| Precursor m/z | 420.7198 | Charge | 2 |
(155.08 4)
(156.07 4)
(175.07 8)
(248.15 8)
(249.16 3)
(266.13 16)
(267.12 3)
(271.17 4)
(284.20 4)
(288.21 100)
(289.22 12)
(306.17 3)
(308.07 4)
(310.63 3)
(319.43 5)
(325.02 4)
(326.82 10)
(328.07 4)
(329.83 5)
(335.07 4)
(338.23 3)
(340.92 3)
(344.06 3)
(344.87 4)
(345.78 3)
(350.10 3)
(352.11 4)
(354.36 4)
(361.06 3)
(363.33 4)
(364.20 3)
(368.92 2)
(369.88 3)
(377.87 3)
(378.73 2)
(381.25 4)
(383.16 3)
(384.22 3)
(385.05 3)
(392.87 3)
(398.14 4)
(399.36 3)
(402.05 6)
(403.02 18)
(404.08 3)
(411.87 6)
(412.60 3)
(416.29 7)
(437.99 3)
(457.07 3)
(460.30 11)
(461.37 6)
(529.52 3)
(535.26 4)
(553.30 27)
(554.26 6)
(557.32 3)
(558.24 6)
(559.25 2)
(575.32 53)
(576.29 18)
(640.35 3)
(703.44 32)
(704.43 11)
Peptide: ETGQHLR 60%; alternatively HQDTLAR 10%
Observed mass: 839.425 Da
Fragment matches (best match):
- 175.07: y1
- 288.21: y2 or b3
- 416.29: b4
- 553.30: y4 or b5

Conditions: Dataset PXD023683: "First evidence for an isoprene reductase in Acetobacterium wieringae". Conditions of this sample: organism: enrichment culture (Acetobacterium wieringae and Comamonas sp.); material: cells; medium: H2/bicarbonate minimal medium; treatment: isoprene; time: 10 days. The protein sample was treated with trypsin for digestion. Spectra from Orbitrap Fusion Lumos, fragmentation method HCD. Fragments were measured at unit resolution, so match them within 0.5 m/z.